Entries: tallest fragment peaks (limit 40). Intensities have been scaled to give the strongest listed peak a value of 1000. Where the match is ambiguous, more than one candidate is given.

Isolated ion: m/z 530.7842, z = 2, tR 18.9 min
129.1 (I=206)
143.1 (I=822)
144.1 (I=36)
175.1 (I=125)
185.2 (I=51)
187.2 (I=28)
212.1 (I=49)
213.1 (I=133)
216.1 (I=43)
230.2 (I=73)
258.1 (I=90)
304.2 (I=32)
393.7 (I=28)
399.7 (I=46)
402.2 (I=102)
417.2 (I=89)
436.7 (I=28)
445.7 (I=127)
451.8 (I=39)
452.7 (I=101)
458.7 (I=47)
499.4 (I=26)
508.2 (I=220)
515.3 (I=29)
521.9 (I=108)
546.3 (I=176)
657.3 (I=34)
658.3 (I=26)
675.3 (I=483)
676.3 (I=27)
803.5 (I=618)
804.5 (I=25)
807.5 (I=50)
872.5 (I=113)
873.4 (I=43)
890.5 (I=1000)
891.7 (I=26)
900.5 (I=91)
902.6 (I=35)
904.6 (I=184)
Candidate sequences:
1. (cam)-LSKEEIER (confidence 0.80)
2. another sequence or form (confidence 0.20)
Measured neutral mass: 1059.554 Da
Peaks accounted for:
129.1 (I=206) unassigned
143.1 (I=822) a1
144.1 (I=36) unassigned
175.1 (I=125) y1
185.2 (I=51) unassigned
187.2 (I=28) unassigned
212.1 (I=49) unassigned
213.1 (I=133) unassigned
216.1 (I=43) unassigned
230.2 (I=73) a2
258.1 (I=90) b2
304.2 (I=32) y2
393.7 (I=28) unassigned
399.7 (I=46) unassigned
402.2 (I=102) y6^2
417.2 (I=89) y3
436.7 (I=28) unassigned
445.7 (I=127) y7^2
451.8 (I=39) unassigned
452.7 (I=101) unassigned
458.7 (I=47) unassigned
499.4 (I=26) unassigned
508.2 (I=220) unassigned
515.3 (I=29) b4
521.9 (I=108) precursor-18^2
546.3 (I=176) y4
657.3 (I=34) y5-18
658.3 (I=26) unassigned
675.3 (I=483) y5
676.3 (I=27) y5 iso1
803.5 (I=618) y6
804.5 (I=25) y6 iso1
807.5 (I=50) unassigned
872.5 (I=113) y7-18
873.4 (I=43) unassigned
890.5 (I=1000) y7
891.7 (I=26) unassigned
900.5 (I=91) unassigned
902.6 (I=35) unassigned
904.6 (I=184) unassigned

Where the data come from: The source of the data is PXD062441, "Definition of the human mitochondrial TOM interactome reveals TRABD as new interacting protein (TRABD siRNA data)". Sample: Homo sapiens. Sample details: strain: HEK293 Flp-In T-REx; material: whole cell lysate; medium: SILAC DMEM high glucose with 10% dialyzed FBS; time: 72 h after siRNA transfection; silac mix: TRABD siRNA versus non-targeting siRNA. Digestion was done with trypsin. Instrument and fragmentation method: Orbitrap Ascend, HCD. Fragment masses are of low resolution, good to about 0.5 m/z.